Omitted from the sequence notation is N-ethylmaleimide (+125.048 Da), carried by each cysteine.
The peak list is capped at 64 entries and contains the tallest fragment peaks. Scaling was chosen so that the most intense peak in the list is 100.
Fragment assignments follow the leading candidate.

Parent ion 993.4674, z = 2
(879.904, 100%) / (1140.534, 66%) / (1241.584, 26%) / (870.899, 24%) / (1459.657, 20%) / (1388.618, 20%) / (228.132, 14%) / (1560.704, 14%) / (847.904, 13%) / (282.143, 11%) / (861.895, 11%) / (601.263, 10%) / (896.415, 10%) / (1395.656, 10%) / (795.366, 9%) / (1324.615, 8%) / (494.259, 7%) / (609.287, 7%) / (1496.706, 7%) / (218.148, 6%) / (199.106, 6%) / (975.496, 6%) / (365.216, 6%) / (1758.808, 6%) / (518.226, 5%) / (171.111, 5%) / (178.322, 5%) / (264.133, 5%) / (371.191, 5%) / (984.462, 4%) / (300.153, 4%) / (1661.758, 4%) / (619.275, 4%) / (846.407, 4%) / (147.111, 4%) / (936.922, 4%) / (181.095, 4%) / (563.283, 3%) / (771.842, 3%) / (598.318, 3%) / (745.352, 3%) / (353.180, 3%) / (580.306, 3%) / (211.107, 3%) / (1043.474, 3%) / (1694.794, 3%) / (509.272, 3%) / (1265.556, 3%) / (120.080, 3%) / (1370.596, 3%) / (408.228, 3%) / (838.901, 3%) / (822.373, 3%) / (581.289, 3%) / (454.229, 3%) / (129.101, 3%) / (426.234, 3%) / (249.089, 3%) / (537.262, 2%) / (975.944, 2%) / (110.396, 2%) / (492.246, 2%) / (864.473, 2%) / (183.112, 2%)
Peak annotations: [(147.111, "y1 +K"), (218.148, "y2 +A"), (365.216, "y3 +F"), (494.259, "y4 +E"), (609.287, "y5 +D"), (795.366, "y6 +W"), (896.415, "y7 +T"), (1043.474, "y8 +F"), (1140.534, "y9 +P"), (1241.584, "y10 +T"), (1388.618, "y11 +M[Oxidation]"), (1459.657, "y12 +A"), (1560.704, "y13 +T"), (1661.758, "y14 +T"), (1758.808, "y15 +P"), (879.904, "y15 2+"), (936.922, "y16 2+ +N"), (228.132, "b2 +LN"), (426.234, "b4 +PT"), (598.318, "b6 +TA"), (745.352, "b7 +M[Oxidation]"), (846.407, "b8 +T"), (129.101, "y1-H2O"), (1324.615, "y11-CH4SO"), (1370.596, "y11-H2O"), (1395.656, "y12-CH4SO"), (1496.706, "y13-CH4SO"), (771.842, "y13-H2O 2+"), (822.373, "y14-H2O 2+"), (1694.794, "y15-CH4SO"), (847.904, "y15-CH4SO 2+"), (870.899, "y15-H2O 2+"), (211.107, "b2-NH3"), (408.228, "b4-H2O"), (509.272, "b5-H2O"), (580.306, "b6-H2O"), (581.289, "b6-NH3"), (984.462, "precursor-H2O 2+"), (171.111, "internal PT-CO"), (181.095, "internal PT-H2O"), (199.106, "internal PT"), (249.089, "internal M[Oxidation]T"), (282.143, "internal PTT-H2O"), (300.153, "internal PTT"), (371.191, "internal PTTA"), (518.226, "internal PTTAM[Oxidation]"), (619.275, "internal PTTAM[Oxidation]T"), (120.080, "F immonium")]
Call: LNPTTAM[Oxidation]TPFTWDEFAK
Est. probability: 99%
Also possible: n/a
Mods: oxidation on M7
Formula: C91H132N20O28S
Calculated mass: 1984.9241 Da
Mass error: -1.9 ppm
Share of listed intensity explained: 88%
Cleavages seen: 16 of 16
Observed mass: 1984.920 Da
Stretches of unproven order: none

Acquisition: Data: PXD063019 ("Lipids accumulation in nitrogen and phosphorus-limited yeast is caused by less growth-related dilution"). The study's record names Yarrowia lipolytica and Rhodotorula toruloides. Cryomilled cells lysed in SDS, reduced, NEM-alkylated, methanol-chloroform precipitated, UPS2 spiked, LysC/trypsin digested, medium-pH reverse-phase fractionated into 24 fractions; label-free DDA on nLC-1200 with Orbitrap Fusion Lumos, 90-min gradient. Conditions of this sample: strain: IFO0880; material: cells; method: label-free data-dependent acquisition, Orbitrap Fusion Lumos. The digestion used trypsin. Fragmentation = HCD.